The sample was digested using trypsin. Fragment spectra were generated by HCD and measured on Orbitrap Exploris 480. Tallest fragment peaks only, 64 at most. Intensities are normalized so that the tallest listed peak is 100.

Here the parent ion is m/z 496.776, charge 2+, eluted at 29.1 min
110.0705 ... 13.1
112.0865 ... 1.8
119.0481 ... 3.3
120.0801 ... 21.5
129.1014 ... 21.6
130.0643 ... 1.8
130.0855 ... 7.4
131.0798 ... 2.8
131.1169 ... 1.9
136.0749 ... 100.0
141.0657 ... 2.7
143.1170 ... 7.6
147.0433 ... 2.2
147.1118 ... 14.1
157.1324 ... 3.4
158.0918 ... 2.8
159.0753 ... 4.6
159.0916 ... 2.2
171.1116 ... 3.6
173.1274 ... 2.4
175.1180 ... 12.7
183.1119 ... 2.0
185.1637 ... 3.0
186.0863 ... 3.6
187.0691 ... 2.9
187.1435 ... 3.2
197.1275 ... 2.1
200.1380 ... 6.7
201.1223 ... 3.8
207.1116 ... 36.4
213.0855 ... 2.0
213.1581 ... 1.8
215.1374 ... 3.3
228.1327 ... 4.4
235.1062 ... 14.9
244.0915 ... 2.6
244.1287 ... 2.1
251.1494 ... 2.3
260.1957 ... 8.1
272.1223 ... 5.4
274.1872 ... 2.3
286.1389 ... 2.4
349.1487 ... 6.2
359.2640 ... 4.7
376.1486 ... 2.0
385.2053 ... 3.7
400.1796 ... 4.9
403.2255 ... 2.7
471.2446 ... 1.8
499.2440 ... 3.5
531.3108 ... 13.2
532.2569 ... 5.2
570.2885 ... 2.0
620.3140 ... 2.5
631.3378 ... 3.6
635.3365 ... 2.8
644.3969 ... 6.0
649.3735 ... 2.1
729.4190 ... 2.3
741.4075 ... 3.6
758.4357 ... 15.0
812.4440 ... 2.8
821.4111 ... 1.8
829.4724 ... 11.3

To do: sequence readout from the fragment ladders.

The neutral mass is 991.537 Da for the 2+ precursor at m/z 496.776.

The y-ion series, read from the C-terminus, with a start of 19.018 (water plus a proton):
y1 147.1118: +128.0940 = K
y2 260.1957: +113.0839 = L/I
y3 359.2640: +99.0683 = V
y5 531.3108: +172.0468 = a gap consistent with D + G
y6 644.3969: +113.0861 = L/I
y7 758.4357: +114.0388 = N
y8 829.4724: +71.0367 = A
The gap from the last y ion to the whole peptide (MH+) is 163.07, which corresponds to Y

b-ion ladder, read starting at the N-terminus, from a single proton (1.007):
b2 235.1062: +234.0989 = a gap consistent with A + Y, or F + S, or H + P
b3 349.1487: +114.0425 = N

What the steps support is YANL<gap 172.0468>VLK; they leave the rest open. Leu and Ile weigh the same, so both are written L.

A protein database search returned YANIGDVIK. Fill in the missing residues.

GD weighs 172.048, for the gap of 172.0468.
Calculated mass 991.534 Da; observed 991.537 Da.

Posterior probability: 99%
Peak labels:
136.0749,immonium Y
207.1116,a2
129.1014,y1-H2O
758.4357,y7
235.1062,b2
147.1118,y1
531.3108,y5
829.4724,y8
260.1957,y2
143.1170,int IG-CO
130.0855,y1-NH3
200.1380,int NI-CO
349.1487,b3
644.3969,y6
272.1223,int GDV
400.1796,int NIGD
359.2640,y3
228.1327,int NI
385.2053,int IGDV
186.0863,int AN
741.4075,y7-NH3
171.1116,int IG
185.1637,int VI-CO
158.0918,int AN-CO
812.4440,y8-NH3
286.1389,int IGD
213.1581,int VI